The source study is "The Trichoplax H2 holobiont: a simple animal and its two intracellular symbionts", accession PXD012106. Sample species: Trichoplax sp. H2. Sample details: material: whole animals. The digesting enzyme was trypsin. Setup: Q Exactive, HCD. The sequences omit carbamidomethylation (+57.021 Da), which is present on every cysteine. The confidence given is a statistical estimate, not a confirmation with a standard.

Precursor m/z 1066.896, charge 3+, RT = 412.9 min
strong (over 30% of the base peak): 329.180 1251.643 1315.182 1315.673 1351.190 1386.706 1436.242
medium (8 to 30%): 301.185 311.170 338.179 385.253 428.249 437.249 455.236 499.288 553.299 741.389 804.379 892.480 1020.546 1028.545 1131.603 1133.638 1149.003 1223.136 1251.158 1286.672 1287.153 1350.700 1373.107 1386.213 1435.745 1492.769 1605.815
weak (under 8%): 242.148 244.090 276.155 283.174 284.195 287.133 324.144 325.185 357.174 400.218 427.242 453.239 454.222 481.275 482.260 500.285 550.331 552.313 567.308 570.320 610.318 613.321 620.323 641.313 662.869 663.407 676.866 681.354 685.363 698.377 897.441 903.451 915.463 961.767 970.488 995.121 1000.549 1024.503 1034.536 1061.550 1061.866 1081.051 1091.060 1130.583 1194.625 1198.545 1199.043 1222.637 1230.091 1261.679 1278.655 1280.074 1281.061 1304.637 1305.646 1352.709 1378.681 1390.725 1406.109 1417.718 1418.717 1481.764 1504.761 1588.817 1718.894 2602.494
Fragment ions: 385.253 (y3 +PIR), 1222.637 (y21^2+), 1251.158 (y22^2+ +G), 1315.182 (y24^2+ +GA), 1350.700 (y25^2+ +A), 1386.213 (y26^2+ +A), 1435.745 (y27^2+ +V), 329.180 (b3 +NTL), 428.249 (b4 +V), 499.288 (b5 +A), 570.320 (b6 +A), 698.377 (b8 +GA), 1286.672 (b25^2+), 311.170 (b3-H2O), 481.275 (b5-H2O), 482.260 (b5-NH3), 552.313 (b6-H2O), 553.299 (b6-NH3), 610.318 (b7-NH3), 681.354 (b8-NH3), 301.185 (a3), 242.148 (internal VAA), 284.195 (internal LVA), 1315.673 (y24^2+ M+1), 1436.242 (y27^2+ M+1)
Ranking: {"NTLVAAGAGGQVLVFELSEEATERELEPIR": "90%"}
Modified residues: none
Monoisotopic mass: 3197.6568 Da
Matched intensity: 38%
Bonds covered: 8 of 29
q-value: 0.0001
Protein: Lethal giant larvae homologue 2 domain-containing protein (TRIADDRAFT_31093, B3S8G3)
Precursor neutral mass: 3197.666 Da
Residues the ladder does not order: N1-L3, G7-A8, G10-E25, L26-E27, P28-R30